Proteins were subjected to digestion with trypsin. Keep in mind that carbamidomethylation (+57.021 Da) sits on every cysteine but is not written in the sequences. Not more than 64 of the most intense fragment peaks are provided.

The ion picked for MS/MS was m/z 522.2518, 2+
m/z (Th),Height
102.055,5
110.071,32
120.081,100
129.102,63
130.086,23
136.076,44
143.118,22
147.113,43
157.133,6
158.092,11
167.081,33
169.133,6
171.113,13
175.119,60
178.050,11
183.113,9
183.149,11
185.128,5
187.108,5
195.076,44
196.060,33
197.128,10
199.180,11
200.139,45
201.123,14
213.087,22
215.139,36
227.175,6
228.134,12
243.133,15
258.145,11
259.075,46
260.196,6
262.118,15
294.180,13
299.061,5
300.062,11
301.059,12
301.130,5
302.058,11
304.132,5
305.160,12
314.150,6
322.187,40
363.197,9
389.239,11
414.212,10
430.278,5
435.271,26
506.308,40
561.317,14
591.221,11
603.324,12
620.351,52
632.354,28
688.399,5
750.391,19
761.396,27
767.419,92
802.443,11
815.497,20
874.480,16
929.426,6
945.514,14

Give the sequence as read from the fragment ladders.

Precursor (2+) at m/z 522.2518: neutral mass 1042.489 Da.

With water plus a proton (19.018) as the starting point, the y ladder from the C-terminus reads:
y1 175.119: +156.101 = R
y2 322.187: +147.068 = F
y3 435.271: +113.084 = L/I
y4 506.308: +71.037 = A
y5 620.351: +114.043 = N
y6 767.419: +147.068 = F
MH+ minus the last y ion: 276.08 = a gap that could be E + M(+15.99)

Reading, N- to C-terminus: <276.08>FNALFR (unresolved stretches are given as masses). Any L could be I.

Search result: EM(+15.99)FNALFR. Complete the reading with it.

276.08 Da is EM(+15.99), whose residues add up to 276.078.
The peptide's calculated mass is 1042.491 Da.

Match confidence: 99%
Ions assigned: 102.055 is a1, 120.081 is imm. F, 158.092 is y1-NH3, 175.119 is y1, 213.087 is b2-CH4SO, 259.075 is b2-H2O, 305.160 is y2-NH3, 322.187 is y2, 435.271 is y3, 506.308 is y4, 591.221 is b5-H2O, 603.324 is y5-NH3, 620.351 is y5, 750.391 is y6-NH3, 767.419 is y6